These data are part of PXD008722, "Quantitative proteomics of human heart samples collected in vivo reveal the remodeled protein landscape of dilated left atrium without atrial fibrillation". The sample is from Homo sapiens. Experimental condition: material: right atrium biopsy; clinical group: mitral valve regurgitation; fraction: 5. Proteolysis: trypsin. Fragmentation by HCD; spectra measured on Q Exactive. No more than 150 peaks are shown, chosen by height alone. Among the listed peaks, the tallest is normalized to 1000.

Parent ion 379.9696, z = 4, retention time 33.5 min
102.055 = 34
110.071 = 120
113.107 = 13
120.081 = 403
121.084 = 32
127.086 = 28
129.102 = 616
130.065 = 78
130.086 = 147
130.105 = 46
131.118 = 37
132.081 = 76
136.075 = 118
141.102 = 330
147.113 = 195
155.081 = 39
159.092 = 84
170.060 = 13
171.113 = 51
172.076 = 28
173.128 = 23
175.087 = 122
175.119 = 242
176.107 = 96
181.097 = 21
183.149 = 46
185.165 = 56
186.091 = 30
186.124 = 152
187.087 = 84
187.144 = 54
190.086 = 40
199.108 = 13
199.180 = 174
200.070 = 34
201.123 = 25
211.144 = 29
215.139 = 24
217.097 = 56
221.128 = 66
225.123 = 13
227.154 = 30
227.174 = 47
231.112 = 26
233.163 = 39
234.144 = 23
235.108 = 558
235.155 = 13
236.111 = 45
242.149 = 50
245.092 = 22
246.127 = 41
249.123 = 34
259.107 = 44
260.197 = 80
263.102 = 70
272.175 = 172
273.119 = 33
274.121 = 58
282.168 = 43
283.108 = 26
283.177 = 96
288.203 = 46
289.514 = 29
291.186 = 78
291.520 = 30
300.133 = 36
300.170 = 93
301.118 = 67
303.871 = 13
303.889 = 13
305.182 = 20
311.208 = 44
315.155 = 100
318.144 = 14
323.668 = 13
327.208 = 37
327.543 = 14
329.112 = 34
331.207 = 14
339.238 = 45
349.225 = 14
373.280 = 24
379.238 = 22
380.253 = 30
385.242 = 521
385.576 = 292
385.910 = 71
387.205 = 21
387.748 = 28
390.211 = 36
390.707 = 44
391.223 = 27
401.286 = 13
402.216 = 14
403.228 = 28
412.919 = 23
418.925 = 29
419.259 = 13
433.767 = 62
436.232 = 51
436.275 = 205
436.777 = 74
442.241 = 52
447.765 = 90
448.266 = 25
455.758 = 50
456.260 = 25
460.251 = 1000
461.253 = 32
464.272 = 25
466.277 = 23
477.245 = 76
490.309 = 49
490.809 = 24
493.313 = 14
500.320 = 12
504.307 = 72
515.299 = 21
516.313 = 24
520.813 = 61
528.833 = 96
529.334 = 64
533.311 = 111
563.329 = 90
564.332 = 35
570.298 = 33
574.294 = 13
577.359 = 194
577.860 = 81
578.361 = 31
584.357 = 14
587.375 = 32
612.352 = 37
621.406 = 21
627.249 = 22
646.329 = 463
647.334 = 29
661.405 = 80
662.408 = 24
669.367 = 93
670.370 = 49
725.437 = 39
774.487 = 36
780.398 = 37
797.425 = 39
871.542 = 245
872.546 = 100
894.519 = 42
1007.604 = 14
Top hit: DFTPGKPLKC(cam)IIK (confidence 0.99)
Calculated monoisotopic mass: 1515.8483 Da; Precursor error: +0.6 ppm; Matched intensity: 43%; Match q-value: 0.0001; Protein match: Aconitate hydratase, mitochondrial (ACO2, Q99798); Protein positions: 731-743; Protein's organism: Homo sapiens; Precursor neutral mass: 1515.849 Da; Stretches of unproven order: D1-F2
Peak labels: 129.102 (y1-H2O), 235.108 (a2), 385.242 (y10+++), 120.081 (Imm-F), 385.576 (y10+++ M+1), 871.542 (y7), 436.275 (y7++), 147.113 (y1), 577.359 (y10++), 130.086 (y1-NH3), 533.311 (y4), 872.546 (y7 M+1), 528.833 (y9++), 283.177 (int. PGK), 577.860 (y10++ M+1), 661.405 (y5), 260.197 (y2), 291.186 (y7+++), 436.777 (y7++ M+1), 385.910 (y10+++ M+2), 263.102 (b2), 529.334 (y9++ M+1), 187.144 (y3++), 130.105 (y1-H2O M+1), 236.111 (a2 M+1), 339.238 (int. KPL), 725.437 (int. PLKC(cam)II), 612.352 (int. PLKC(cam)I), 774.487 (y6), 121.084 (Imm-F M+1), 578.361 (y10++ M+2), 291.520 (y7+++ M+1), 418.925 (y11+++), 387.748 (y6++), 662.408 (y5 M+1), 373.280 (y3), 245.092 (b2-H2O), 515.299 (y4-H2O), 387.205 (int. C(cam)II), 621.406 (int. PGKPLK), 493.313 (int. PGKPL), 402.216 (int. LKC(cam)), 331.207 (y5++), 419.259 (y11+++ M+1), 500.320 (y8++)